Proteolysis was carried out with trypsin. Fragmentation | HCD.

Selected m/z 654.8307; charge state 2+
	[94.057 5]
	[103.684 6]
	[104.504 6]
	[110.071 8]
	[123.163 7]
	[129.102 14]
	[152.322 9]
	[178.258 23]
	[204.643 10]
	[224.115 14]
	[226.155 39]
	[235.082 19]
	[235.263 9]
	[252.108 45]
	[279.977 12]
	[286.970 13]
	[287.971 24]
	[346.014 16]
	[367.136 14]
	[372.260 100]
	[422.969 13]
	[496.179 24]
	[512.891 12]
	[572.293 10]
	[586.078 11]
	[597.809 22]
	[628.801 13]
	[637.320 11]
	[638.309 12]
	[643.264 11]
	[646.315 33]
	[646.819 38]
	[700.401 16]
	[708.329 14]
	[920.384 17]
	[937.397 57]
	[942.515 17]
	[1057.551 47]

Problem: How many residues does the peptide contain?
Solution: It contains 11 residues.

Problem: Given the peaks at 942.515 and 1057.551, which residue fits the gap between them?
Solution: It works out to 115.036, which fits aspartate (D) (residue mass 115.027).

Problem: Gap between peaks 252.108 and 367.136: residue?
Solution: Subtraction gives 115.028, which matches the residue mass of aspartate (D) (115.027).

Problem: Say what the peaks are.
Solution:
110.071  imm(H)
129.102  y1-H2O+
224.115  a2+
226.155  internal-PK
235.082  b2-NH3+
252.108  b2+
367.136  b3+
372.260  y3+
496.179  b4+
597.809  y10++
646.315  parent-NH3++
646.819  parent-NH3++ M+1
700.401  y6+
708.329  b6+
920.384  b8-NH3+
937.397  b8+
942.515  y8+
1057.551  y9+

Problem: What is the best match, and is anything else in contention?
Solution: NHDEIVNDPKK
Assignment confidence: 0.99
Could also be: -

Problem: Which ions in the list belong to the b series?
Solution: b2, b3, b4, b6 and b8.

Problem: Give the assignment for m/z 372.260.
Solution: Assignment for m/z 372.260: y3+, i.e. the last 3 residues (PKK), charge 1+.

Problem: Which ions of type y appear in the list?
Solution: y3, y6, y8, y9 and y10.

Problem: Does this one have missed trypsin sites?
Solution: 1, after K10.